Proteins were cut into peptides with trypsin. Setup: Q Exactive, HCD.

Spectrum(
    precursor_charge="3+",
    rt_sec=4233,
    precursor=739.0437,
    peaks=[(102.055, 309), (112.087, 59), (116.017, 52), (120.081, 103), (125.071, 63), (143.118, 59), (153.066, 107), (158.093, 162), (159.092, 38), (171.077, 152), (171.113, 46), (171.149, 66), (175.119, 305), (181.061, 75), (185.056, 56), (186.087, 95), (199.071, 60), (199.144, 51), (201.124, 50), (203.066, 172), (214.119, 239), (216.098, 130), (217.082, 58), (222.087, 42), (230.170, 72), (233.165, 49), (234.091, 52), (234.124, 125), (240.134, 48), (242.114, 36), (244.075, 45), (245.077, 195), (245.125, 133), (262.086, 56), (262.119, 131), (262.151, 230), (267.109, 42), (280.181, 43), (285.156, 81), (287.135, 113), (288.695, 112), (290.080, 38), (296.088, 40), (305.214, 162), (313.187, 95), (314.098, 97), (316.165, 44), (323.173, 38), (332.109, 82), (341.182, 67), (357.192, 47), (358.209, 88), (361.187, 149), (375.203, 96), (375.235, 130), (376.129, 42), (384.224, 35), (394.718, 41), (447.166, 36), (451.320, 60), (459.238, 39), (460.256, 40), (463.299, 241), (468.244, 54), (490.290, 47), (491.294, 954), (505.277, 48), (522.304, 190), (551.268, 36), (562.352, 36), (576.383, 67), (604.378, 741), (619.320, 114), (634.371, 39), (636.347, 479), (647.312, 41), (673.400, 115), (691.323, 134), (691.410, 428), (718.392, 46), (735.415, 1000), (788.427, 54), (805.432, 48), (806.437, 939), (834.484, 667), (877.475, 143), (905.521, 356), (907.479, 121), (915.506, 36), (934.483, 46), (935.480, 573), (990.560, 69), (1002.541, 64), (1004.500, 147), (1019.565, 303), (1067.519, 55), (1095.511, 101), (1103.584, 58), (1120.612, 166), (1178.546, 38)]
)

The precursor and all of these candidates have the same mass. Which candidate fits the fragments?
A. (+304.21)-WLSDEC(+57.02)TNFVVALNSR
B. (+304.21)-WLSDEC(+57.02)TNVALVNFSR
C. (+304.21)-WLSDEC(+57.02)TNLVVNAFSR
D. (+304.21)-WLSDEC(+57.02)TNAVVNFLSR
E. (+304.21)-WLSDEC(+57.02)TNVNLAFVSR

Answer: D
How many b and y ions does each candidate match? 11 for A, 12 for B, 11 for C, 16 for D and 11 for E.

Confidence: 0.99
Fragment assignments: E immonium (102.06) | R-NH3 immonium (112.09) | F immonium (120.08) | int AV-CO (143.12) | y1-NH3 (158.09) | W immonium (159.09) | int AV (171.11) | int VV-CO (171.15) | y1 (175.12) | int SD-H2O (185.06) | int NA (186.09) | int VV (199.14) | int LS (201.12) | int SD (203.07) | int VN (214.12) | int TN (216.10) | int DE-CO (217.08) | int C(+57.02)T-CO (234.09) | int NF-CO (234.12) | int C(+57.02)T-H2O (244.08) | int DE (245.08) | y2-NH3 (245.13) | int C(+57.02)T (262.09) | int NF (262.12) | y2 (262.15) | int NAV (285.16) | int TNA (287.14) | int EC(+57.02) (290.08) | intact tag (305.21) | int VVN (313.19) | int SDE-H2O (314.10) | int SDE (332.11) | y3-NH3 (358.21) | int VNF (361.19) | int NFL (375.20) | y3 (375.24) | int C(+57.02)TN (376.13) | int NAVV (384.22) | int C(+57.02)TNA (447.17) | int VVNF (460.26) | a1 (463.30) | b1 (491.29) | y4-NH3 (505.28) | y4 (522.30) | a2 (576.38) | b2 (604.38) | y5-NH3 (619.32) | y5 (636.35) | b3-H2O (673.40) | b3 (691.41) | y6-NH3 (718.39) | y6 (735.42) | b4-H2O (788.43) | b4 (806.44) | y7 (834.48) | y8 (905.52) | a5 (907.48) | b5 (935.48) | y9-NH3 (1002.54) | y9 (1019.57) | a6 (1067.52) | b6 (1095.51) | y10-NH3 (1103.58) | y10 (1120.61) | b7-H2O (1178.55)